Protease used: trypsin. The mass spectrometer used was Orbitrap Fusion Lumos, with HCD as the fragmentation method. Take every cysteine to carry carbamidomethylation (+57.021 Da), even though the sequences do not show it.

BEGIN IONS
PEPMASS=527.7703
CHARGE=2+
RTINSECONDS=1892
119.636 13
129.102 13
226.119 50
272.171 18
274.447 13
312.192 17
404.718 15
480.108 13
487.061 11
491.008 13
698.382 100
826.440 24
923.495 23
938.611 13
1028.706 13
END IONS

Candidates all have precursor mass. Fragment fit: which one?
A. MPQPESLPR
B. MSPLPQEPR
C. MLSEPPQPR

MPQPESLPR (A). Matched b and y ions stand at 4 for A, 2 for B and 2 for C.

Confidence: 99%
Peak labels:
ion	m/z
int PQ	226.119
y2	272.171
y7-H2O 2+	404.718
y6	698.382
y7	826.440
y8	923.495